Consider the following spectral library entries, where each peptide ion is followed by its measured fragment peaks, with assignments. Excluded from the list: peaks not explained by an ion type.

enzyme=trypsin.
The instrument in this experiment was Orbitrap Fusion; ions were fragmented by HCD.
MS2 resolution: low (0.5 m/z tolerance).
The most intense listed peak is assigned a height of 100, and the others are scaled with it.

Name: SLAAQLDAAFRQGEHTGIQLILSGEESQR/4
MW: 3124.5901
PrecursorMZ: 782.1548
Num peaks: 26
173.11 65 a2
175.11 12 y1
183.09 13 b2-H2O
201.12 49 b2
272.19 22 b3
343.18 12 b4
390.22 8 y3
519.28 13 y4
532.87 12 b15+++
648.24 14 y5
688.33 32 y6-NH3
689.31 17 y6-NH3 iso1
705.31 48 y6
777.61 18 parent-H2O++++
792.28 76 y7
793.31 31 y7 iso1
885.83 36 y24+++
905.36 72 y8
975.80 44 y27+++
997.99 62 b19++
1018.42 18 y9
1054.69 100 b20++
1111.58 26 b21++
1131.62 15 y10
1167.75 16 b22++
1259.60 10 y11
Confidence: very strong, 99%

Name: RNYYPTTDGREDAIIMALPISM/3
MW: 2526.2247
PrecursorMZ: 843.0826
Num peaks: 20
129.03 3 a1
149.98 6 y1
237.05 15 y2
429.20 3 y4-H2O
447.18 30 y4
448.16 6 y4 iso1
560.27 4 y5
561.25 1 y5 iso1
734.93 9 b12++
770.42 6 b13++
826.99 21 b14++
883.57 29 b15++
949.08 23 b16++
970.65 9 y9-H2O
984.59 67 b17++
1011.42 7 b8
1041.12 100 b18++
1089.56 4 b19++
1146.18 18 b20++
1189.66 2 b21++
Confidence: very strong, 99%

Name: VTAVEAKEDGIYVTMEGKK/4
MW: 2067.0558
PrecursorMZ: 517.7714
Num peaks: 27
129.15 56 y1-H2O
136.09 100 imm. Y
173.12 65 a2
201.14 36 b2
254.19 19 b3-H2O
258.14 16 y2-NH3
332.21 17 y3
347.19 13 y6++
461.26 31 y4
478.42 22 y8++
543.30 21 a6
592.28 30 y5
693.34 84 y6
694.32 30 y6 iso1
784.95 15 y14++
792.41 42 y7
793.43 14 y7 iso1
849.49 24 y15++
899.11 23 y16++
955.38 33 y8
956.41 18 y8 iso1
1000.47 12 b10
1113.59 7 b11
1114.59 5 b11 iso1
1125.61 4 y10
1240.53 5 y11
1369.67 4 y12
Confidence: very strong, 99%

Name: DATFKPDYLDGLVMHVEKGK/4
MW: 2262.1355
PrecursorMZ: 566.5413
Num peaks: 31
129.09 91 y1-H2O
136.05 27 imm. Y
159.05 100 a2
187.01 40 b2
204.17 14 y2
270.07 12 b3-H2O
332.27 9 y3
349.20 9 y6++
414.80 15 y7++
417.17 8 b4-H2O
444.17 7 y4-NH3
461.21 18 y4
464.45 18 y8++
549.40 43 y10++
560.32 14 y5
597.93 16 y11-H2O++
606.91 86 y11++
663.41 16 y12++
693.19 21 y18+++
697.35 25 y6
775.30 15 b7
828.38 27 y7
829.38 13 y7 iso1
850.99 77 y15++
914.95 9 y16++
927.56 15 y8
938.31 30 b8
939.28 9 b8 iso1
1097.54 6 y10
1212.61 8 y11
1325.85 3 y12
Confidence: very strong, 99%